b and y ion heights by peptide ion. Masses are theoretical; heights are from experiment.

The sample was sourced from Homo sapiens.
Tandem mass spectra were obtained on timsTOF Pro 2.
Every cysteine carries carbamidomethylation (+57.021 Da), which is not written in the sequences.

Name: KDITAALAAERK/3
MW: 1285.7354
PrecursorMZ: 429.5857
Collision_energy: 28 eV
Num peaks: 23
244.129 24 b2
252.150 24 y4^2
287.669 18 y5^2
303.214 13 y2
344.211 23 y6^2
357.213 5 b3
379.730 21 y7^2
428.250 4 b9^2
432.257 19 y3
458.261 10 b4
465.772 16 y9^2
503.294 77 y4
522.314 40 y10^2
529.298 15 b5
574.331 62 y5
579.828 21 y11^2
600.335 100 b6
687.415 28 y6
713.419 43 b7
758.452 10 y7
784.456 10 b8
829.489 6 y8
930.537 12 y9

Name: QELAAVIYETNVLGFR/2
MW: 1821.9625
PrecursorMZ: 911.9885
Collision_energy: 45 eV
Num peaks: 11
322.187 84 y2
442.230 100 b4
513.267 69 b5
612.335 49 b6
888.483 46 b8
1017.525 13 b9
1098.558 55 y9
1211.642 63 y10
1232.616 22 b11
1310.710 53 y11
1452.785 29 y13

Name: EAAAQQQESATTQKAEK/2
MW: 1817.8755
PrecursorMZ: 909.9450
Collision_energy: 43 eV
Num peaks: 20
343.161 37 b4
347.193 51 y3
471.220 47 b5
475.287 37 y4
599.278 32 b6
603.346 62 y5
704.394 29 y6
727.337 59 b7
805.441 61 y7
856.380 89 b8
876.479 60 y8
943.412 40 b9
963.511 86 y9
1014.449 100 b10
1092.553 59 y10
1115.496 36 b11
1220.612 80 y11
1344.603 29 b13
1348.670 86 y12
1543.735 36 b15

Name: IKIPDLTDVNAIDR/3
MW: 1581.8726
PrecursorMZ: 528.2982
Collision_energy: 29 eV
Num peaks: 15
355.270 61 b3
403.230 87 y3
448.758 49 b8^2
452.230 98 y8^2
474.267 56 y4
508.772 73 y9^2
567.350 74 b5
588.310 98 y5
680.434 76 b6
687.378 61 y6
781.482 66 b7
802.405 100 y7
896.509 72 b8
903.453 27 y8
995.577 21 b9

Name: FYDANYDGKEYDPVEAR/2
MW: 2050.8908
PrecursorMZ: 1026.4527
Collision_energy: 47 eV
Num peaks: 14
426.166 62 b3
571.320 99 y5
686.347 64 y6
774.309 54 b6
849.410 9 y7
889.336 51 b7
978.453 34 y8
1074.453 62 b9
1106.548 9 y9
1163.569 77 y10
1278.596 46 y11
1366.559 45 b11
1441.659 100 y12
1481.586 44 b12

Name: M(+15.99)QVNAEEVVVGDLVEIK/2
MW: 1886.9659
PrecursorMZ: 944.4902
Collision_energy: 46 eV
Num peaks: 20
276.101 100 b2
375.170 86 b3
489.213 41 b4
560.250 88 b5
601.392 54 y5
689.292 41 b6
716.419 31 y6
773.440 77 y7
818.335 38 b7
872.509 21 y8
917.403 62 b8
971.577 22 y9
1016.472 56 b9
1070.646 61 y10
1115.540 50 b10
1199.688 64 y11
1287.589 26 b12
1328.731 44 y12
1399.768 21 y13
1513.811 48 y14

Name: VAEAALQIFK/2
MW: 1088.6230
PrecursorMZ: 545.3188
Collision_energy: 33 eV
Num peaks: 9
294.181 37 y2
442.230 33 b5
535.324 59 y4
555.314 30 b6
648.408 20 y5
719.445 44 y6
790.482 100 y7
919.525 13 y8
990.562 32 y9

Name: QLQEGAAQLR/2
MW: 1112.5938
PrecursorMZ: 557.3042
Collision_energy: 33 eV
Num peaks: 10
242.150 91 b2
370.208 83 b3
487.299 62 y4
499.251 65 b4
558.336 100 y5
615.357 57 y6
744.400 24 y7
872.458 100 y8
939.489 56 b9
985.543 56 y9

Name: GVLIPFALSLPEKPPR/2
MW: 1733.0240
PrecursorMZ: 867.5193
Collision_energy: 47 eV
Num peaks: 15
270.181 69 b3
369.224 58 y3
383.265 74 b4
480.318 38 b5
698.424 83 b7
723.415 83 y6
811.508 57 b8
836.499 49 y7
923.531 90 y8
1036.615 92 y9
1107.652 34 y10
1108.677 100 b11
1254.720 54 y11
1351.773 46 y12
1464.857 51 y13

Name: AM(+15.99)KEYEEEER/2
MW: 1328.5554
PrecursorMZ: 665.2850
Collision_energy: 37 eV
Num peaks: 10
347.175 88 b3
433.204 79 y3
476.217 50 b4
562.247 46 y4
691.289 72 y5
854.353 100 y6
983.395 60 y7
1026.408 52 b8
1111.490 92 y8
1155.451 51 b9

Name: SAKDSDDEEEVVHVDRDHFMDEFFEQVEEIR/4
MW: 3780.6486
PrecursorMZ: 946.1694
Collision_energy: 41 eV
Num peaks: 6
525.267 100 y8^2
603.244 93 b11^2
773.415 79 y6
848.327 60 b8
902.458 53 y7
1049.526 60 y8

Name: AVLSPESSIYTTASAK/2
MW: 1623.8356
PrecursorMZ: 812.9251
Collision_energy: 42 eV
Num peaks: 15
284.197 42 b3
305.182 56 y3
371.229 51 b4
477.267 49 y5
578.314 59 y6
597.324 23 b6
741.378 43 y7
771.388 100 b8
854.462 26 y8
884.472 78 b9
941.494 34 y9
1028.526 54 y10
1157.568 24 y11
1254.621 41 y12
1341.653 60 y13

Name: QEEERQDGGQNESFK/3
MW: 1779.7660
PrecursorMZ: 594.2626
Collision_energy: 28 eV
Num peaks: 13
381.213 89 y3
510.256 67 y4
624.299 83 y5
633.297 40 y11^2
697.818 91 y12^2
762.340 70 y13^2
800.353 92 b6
809.379 49 y7
817.838 85 b14^2
826.861 98 y14^2
866.400 61 y8
981.427 100 y9
1029.423 66 b9